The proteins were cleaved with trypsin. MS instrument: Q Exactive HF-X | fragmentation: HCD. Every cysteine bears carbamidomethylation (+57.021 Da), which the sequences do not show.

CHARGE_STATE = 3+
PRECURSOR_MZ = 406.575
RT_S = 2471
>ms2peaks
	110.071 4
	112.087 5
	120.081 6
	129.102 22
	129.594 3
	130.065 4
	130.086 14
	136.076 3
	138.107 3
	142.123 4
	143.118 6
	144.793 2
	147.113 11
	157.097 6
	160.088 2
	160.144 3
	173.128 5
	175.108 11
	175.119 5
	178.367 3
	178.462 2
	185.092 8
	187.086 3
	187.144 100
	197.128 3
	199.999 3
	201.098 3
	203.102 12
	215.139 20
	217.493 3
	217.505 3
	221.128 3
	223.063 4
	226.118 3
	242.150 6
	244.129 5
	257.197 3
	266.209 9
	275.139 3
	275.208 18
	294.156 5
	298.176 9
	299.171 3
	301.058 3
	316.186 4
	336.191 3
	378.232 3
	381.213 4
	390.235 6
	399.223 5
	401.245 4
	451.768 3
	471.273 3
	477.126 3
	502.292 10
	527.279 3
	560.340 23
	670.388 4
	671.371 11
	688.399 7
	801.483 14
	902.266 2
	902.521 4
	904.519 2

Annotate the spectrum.
147.113 y1 +K, 275.208 y2 +K, 138.107 y2^2+, 390.235 y3 +D, 560.340 y5 +GL, 688.399 y6 +Q, 801.483 y7 +L, 401.245 y7^2+, 451.768 y8^2+ +T, 502.292 y9^2+ +T, 215.139 b2 +TL, 316.186 b3 +T, 129.102 y1-H2O, 130.086 y1-NH3, 257.197 y2-H2O, 129.594 y2-NH3^2+, 670.388 y6-H2O, 671.371 y6-NH3, 336.191 y6-NH3^2+, 197.128 b2-H2O, 298.176 b3-H2O, 399.223 b4-H2O, 187.144 a2, 175.108 int TT-CO, 185.092 int TT-H2O, 203.102 int TT, 242.150 int LQ, 244.129 int DK, 299.171 int LQG

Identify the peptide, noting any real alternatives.
TLTTLQGLDKK
Posterior probability: 0.99
Alternative assignments: none

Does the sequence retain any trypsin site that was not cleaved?
n = 1; after K10.